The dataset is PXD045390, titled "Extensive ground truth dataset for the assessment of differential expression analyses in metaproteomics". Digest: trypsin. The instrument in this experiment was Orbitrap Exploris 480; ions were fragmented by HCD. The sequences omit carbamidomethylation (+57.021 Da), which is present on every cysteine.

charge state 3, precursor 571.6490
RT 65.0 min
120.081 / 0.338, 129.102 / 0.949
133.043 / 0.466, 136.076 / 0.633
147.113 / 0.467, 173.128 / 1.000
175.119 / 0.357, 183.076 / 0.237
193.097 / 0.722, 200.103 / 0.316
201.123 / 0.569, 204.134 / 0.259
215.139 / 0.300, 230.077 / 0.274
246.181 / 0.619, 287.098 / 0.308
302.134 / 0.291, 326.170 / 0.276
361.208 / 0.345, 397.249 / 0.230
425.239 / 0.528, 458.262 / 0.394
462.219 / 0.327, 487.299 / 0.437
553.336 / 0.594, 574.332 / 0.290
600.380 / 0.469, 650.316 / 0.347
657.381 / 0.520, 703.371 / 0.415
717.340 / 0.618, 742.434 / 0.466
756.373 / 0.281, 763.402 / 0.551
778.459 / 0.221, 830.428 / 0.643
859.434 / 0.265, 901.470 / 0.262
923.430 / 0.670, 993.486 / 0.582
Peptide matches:
#1 DNGIDLKNDKLALQR, 90%
Mods: none | Calculated monoisotopic mass: 1711.9217 Da | Precursor mass error: +2.0 ppm | Intensity explained: 16% | Bond coverage: 6 of 14 | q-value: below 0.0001 | Neutral mass: 1711.925 Da
Fragment ions:
120.081 / 0.338 "?", 129.102 / 0.949 "?"
133.043 / 0.466 "?", 136.076 / 0.633 "?"
147.113 / 0.467 "?", 173.128 / 1.000 "?"
175.119 / 0.357 "y1", 183.076 / 0.237 "?"
193.097 / 0.722 "?", 200.103 / 0.316 "?"
201.123 / 0.569 "?", 204.134 / 0.259 "?"
215.139 / 0.300 "?", 230.077 / 0.274 "b2"
246.181 / 0.619 "?", 287.098 / 0.308 "b3"
302.134 / 0.291 "?", 326.170 / 0.276 "?"
361.208 / 0.345 "?", 397.249 / 0.230 "?"
425.239 / 0.528 "?", 458.262 / 0.394 "?"
462.219 / 0.327 "?", 487.299 / 0.437 "y4"
553.336 / 0.594 "?", 574.332 / 0.290 "?"
600.380 / 0.469 "y5", 650.316 / 0.347 "?"
657.381 / 0.520 "y11++", 703.371 / 0.415 "?"
717.340 / 0.618 "?", 742.434 / 0.466 "y13++"
756.373 / 0.281 "?", 763.402 / 0.551 "?"
778.459 / 0.221 "?", 830.428 / 0.643 "?"
859.434 / 0.265 "?", 901.470 / 0.262 "?"
923.430 / 0.670 "?", 993.486 / 0.582 "?"